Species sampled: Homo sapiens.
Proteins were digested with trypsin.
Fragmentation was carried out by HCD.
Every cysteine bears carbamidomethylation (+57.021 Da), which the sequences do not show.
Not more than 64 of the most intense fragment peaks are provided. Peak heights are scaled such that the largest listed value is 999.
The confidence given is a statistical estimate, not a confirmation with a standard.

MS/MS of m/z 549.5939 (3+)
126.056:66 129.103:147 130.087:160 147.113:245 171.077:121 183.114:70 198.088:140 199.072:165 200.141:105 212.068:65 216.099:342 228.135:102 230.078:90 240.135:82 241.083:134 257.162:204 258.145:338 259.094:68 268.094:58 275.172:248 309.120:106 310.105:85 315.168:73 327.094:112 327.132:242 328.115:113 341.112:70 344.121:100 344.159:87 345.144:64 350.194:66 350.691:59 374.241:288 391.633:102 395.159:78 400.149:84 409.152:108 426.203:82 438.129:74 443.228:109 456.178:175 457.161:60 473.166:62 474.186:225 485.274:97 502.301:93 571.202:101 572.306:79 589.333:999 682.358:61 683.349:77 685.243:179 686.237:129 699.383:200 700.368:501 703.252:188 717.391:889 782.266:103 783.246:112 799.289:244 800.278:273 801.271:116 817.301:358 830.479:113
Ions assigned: y1 147.113, y2 275.172, y3 374.241, y4 502.301, y5 589.333, y6 717.391, y7 830.479, b2 216.099, b3 345.144, b4 474.186, b6 703.252, b7 817.301, y1-H2O 129.103, y1-NH3 130.087, y2-H2O 257.162, y2-NH3 258.145, y4-NH3 485.274, y5-NH3 572.306, y6-H2O 699.383, y6-NH3 700.368, y6-H2O 2+ 350.194, b2-H2O 198.088, b2-NH3 199.072, b3-H2O 327.132, b3-NH3 328.115, b4-H2O 456.178, b4-NH3 457.161, b5-NH3 571.202, b6-H2O 685.243, b7-H2O 799.289, b7-NH3 800.278, int(NL-CO) 200.141, int(NL) 228.135, int(NN(+0.98)) 230.078, int(EE-H2O) 241.083, int(EE) 259.094, int(SQV) 315.168, int(NN(+0.98)N) 344.121, int(QSQ) 344.159, int(NLQS) 443.228, int(ENN(+0.98)N) 473.166
First choice: QSEENN(+0.98)NLQSQVQK (50%) / QSEEN(+0.98)NNLQSQVQK (25%) / QSEENNN(+0.98)LQSQVQK (20%)
Too few site-determining ions to place the modification firmly.
Protein match: Retrotransposon-derived protein PEG10 (PEG10, Q86TG7)
Protein's organism: Homo sapiens
Measured neutral mass: 1645.760 Da